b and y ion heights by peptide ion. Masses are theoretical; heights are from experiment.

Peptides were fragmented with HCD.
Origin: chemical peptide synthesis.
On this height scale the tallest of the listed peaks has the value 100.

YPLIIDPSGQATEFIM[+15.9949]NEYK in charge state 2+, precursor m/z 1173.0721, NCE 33
-----
147.113  10 [y1]
261.123  71 [b2]
310.176  23 [y2]
374.207  100 [b3]
487.292  57 [b4]
553.262  12 [y4]
600.376  6 [b5]
700.297  21 [y5]
715.403  30 [b6]
813.381  11 [y6]
960.450  11 [y7]
1089.492  9 [y8]
1155.604  18 [b11]
1190.540  8 [y9]
1261.577  9 [y10]
1385.695  7 [b13]
1532.763  6 [b14]
1630.742  31 [y14]
1745.769  10 [y15]
1858.853  7 [y16]
-----

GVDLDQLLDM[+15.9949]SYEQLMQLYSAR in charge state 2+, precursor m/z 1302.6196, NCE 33
-----
157.097  27 [b2]
175.119  63 [y1]
246.156  28 [y2]
272.124  79 [b3]
333.188  88 [y3]
385.208  28 [b4]
496.251  100 [y4]
500.235  23 [b5]
609.336  64 [y5]
628.294  20 [b6]
737.394  73 [y6]
741.378  30 [b7]
868.435  41 [y7]
981.519  15 [y8]
1109.577  28 [y9]
1238.620  28 [y10]
1401.683  22 [y11]
1488.715  29 [y12]
1635.750  12 [y13]
1750.777  22 [y14]
1863.862  10 [y15]
-----

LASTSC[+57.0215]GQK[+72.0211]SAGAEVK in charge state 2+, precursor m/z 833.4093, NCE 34
-----
147.113  32 [y1]
185.128  52 [b2]
246.181  44 [y2]
272.160  46 [b3]
373.208  8 [b4]
375.224  15 [y3]
446.261  12 [y4]
503.282  50 [y5]
574.320  44 [y6]
661.352  100 [y7]
710.822  17 [b14^2+]
861.468  82 [y8]
989.526  11 [y9]
1046.548  91 [y10]
1163.536  6 [b11]
1420.637  13 [b14]
-----

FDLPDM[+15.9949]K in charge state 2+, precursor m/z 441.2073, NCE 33
-----
147.113  9 [y1]
253.618  6 [y4^2+]
263.103  70 [b2]
294.148  63 [y2]
310.160  1 [y5^2+]
376.187  1 [b3]
409.175  19 [y3]
506.228  100 [y4]
619.312  26 [y5]
734.339  12 [y6]
-----

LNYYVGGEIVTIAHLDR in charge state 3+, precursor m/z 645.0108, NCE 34
-----
175.119  38 [y1]
228.134  92 [b2]
290.146  9 [y2]
362.709  3 [y6^2+]
391.198  31 [b3]
403.230  10 [y3]
413.233  7 [y7^2+]
462.767  7 [y8^2+]
519.309  4 [y9^2+]
540.289  30 [y4]
611.326  51 [y5]
612.341  17 [y11^2+]
640.852  17 [y12^2+]
690.386  10 [y13^2+]
724.410  29 [y6]
771.917  4 [y14^2+]
825.458  100 [y7]
924.526  81 [y8]
1037.610  27 [y9]
1166.653  5 [y10]
1223.674  11 [y11]
1280.696  47 [y12]
1379.764  14 [y13]
-----

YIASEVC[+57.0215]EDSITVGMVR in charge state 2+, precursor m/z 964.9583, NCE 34
-----
175.119  100 [y1]
277.155  40 [b2]
348.192  13 [b3]
462.249  12 [y4]
662.365  11 [y6]
862.482  25 [y8]
977.508  16 [y9]
1106.551  14 [y10]
1266.582  43 [y11]
1365.650  24 [y12]
1494.693  17 [y13]
1652.762  19 [y15]
-----

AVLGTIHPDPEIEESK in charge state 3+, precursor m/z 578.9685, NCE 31
-----
147.113  16 [y1]
171.113  100 [b2]
182.097  1 [y3^2+]
234.145  34 [y2]
284.197  4 [b3]
341.218  2 [b4]
363.187  14 [y3]
416.208  4 [y7^2+]
442.266  1 [b5]
492.230  11 [y4]
565.796  1 [b11^2+]
590.778  23 [y10^2+]
605.314  8 [y5]
647.320  2 [y11^2+]
692.409  1 [b7]
697.844  6 [y12^2+]
726.354  32 [y13^2+]
782.896  70 [y14^2+]
831.409  45 [y7]
904.489  1 [b9]
946.436  2 [y8]
1043.489  65 [y9]
1180.548  11 [y10]
1293.632  1 [y11]
-----

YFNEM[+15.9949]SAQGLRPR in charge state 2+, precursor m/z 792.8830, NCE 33
-----
175.119  100 [y1]
272.172  67 [y2]
311.139  30 [b2]
399.241  17 [y7^2+]
425.182  25 [b3]
442.757  17 [y8^2+]
554.225  16 [b4]
598.378  19 [y5]
637.817  12 [y11^2+]
884.506  21 [y8]
-----

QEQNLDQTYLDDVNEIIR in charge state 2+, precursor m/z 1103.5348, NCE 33
-----
175.119  69 [y1]
258.108  37 [b2]
288.203  27 [y2]
386.167  21 [b3]
401.287  34 [y3]
500.210  8 [b4]
530.330  16 [y4]
644.373  32 [y5]
728.321  5 [b6]
743.441  100 [y6]
858.468  96 [y7]
973.495  76 [y8]
1086.579  85 [y9]
1249.642  88 [y10]
1350.690  88 [y11]
1478.749  48 [y12]
1593.776  74 [y13]
1706.859  16 [y14]
1820.902  8 [y15]
-----